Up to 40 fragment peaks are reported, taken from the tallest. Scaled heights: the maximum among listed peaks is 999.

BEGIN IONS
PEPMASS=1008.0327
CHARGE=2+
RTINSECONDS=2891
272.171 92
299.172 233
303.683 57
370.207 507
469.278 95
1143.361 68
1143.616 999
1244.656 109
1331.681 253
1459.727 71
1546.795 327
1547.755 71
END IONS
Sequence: AVQAVSQSTPPTFTSAGLPR [fairly confident]
Modifications: none; Intensity explained: 93%; Bond coverage: 8 of 19; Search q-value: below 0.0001; Protein match: histidine kinase (RAM_12665, A0A9R0U7W1); Position in protein: 1248-1267; Protein's organism: Amycolatopsis mediterranei; Precursor neutral mass: 2014.051 Da
Ion assignments: 1143.616 y11, 370.207 b4, 1546.795 y15, 1331.681 y13, 299.172 b3, 1244.656 y12, 469.278 b5, 272.171 y2, 1459.727 y14

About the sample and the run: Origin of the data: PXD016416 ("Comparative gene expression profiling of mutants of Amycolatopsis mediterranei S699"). The sample is from Amycolatopsis mediterranei S699. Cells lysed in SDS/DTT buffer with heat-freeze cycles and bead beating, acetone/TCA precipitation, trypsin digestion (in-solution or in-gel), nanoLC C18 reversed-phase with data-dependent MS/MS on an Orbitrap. The sample: material: cells. Protease used: trypsin. For these measurements the instrument was Q Exactive.